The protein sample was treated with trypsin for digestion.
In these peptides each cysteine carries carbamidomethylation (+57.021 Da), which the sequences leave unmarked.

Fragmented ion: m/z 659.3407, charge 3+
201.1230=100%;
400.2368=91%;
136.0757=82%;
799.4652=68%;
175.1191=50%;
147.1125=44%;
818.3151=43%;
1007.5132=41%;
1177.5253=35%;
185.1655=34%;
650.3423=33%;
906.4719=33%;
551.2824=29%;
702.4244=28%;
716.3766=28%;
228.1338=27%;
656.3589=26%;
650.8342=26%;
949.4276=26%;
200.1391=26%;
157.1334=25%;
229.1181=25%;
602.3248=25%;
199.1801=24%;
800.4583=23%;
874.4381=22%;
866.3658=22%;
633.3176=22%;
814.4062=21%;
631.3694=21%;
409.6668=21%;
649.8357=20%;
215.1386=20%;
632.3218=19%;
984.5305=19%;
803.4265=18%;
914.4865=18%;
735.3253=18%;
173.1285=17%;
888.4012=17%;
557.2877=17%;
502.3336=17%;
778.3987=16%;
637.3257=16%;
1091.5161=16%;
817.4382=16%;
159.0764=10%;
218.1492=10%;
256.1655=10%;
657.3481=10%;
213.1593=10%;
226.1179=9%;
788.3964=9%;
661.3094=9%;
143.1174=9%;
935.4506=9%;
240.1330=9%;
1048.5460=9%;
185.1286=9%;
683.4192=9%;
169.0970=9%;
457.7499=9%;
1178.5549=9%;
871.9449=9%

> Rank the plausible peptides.
DIAKEVFGSDDPAEVQKK
Reliability: very strong, 99%

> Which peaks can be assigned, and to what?
mz,ion
201.1230,a2
400.2368,y7++
799.4652,y7
147.1125,y1
1177.5253,b11
656.3589,b6
229.1181,b2
874.4381,y16++
631.3694,y5
803.4265,b7
914.4865,y8
557.2877,b5
502.3336,y4
457.7499,y8++